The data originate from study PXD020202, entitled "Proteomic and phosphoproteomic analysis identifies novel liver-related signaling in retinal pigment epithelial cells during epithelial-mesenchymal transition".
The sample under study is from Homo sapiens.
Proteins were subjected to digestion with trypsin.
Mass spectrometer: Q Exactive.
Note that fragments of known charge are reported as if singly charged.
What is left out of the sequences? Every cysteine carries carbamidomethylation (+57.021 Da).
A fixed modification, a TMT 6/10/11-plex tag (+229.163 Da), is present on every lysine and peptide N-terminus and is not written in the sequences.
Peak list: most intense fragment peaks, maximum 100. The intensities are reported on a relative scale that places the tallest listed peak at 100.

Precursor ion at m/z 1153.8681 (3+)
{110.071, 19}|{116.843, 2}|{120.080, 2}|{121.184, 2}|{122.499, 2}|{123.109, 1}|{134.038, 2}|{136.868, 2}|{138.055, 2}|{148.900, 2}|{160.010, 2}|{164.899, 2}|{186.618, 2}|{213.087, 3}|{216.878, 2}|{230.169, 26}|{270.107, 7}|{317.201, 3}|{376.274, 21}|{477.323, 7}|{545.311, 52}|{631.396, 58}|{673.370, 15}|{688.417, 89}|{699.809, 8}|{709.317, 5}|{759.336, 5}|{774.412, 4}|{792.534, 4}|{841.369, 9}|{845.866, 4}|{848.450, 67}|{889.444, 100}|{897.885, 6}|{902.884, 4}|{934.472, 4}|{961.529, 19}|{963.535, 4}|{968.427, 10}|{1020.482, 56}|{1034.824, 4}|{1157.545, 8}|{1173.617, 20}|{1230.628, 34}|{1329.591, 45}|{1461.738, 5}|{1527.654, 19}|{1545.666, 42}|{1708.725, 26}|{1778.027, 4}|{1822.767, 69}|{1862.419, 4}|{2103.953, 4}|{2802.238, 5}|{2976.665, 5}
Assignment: SLDQTDMHGDSEYNIM(ox)FGPDICGPGTK
Confidence: 99%
Modified residues: oxidation on M16 | Formula: C141[13C]8H229N35[15N]2O51S3 | Calculated monoisotopic mass: 3458.5834 Da | Error: -0.3 ppm | Share of listed intensity explained: 90% | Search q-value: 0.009 | Protein match: Calreticulin (CALR, P27797) | Measured neutral mass: 3458.582 Da | Specificity: one end was not made by the enzyme
Fragment matches:
889.444	b_6
688.417	y_5
1822.767	b_14
848.450	y_6
631.396	y_4
1020.482	b_7
545.311	b_3
1329.591	b_10
1545.666	b_12
1230.628	y_10
230.169	whole tag
1708.725	b_13
376.274	y_1
1173.617	y_9
110.071	imm H
961.529	y_7
1527.654	b_12-H2O
673.370	b_4
968.427	b_15²⁺
1157.545	b_8
699.809	b_11-H2O²⁺
477.323	y_2
270.107	internal GPD
774.412	b_5
845.866	b_13-H2O²⁺
902.884	b_14-H2O²⁺
317.201	b_1
213.087	internal PD
120.080	imm F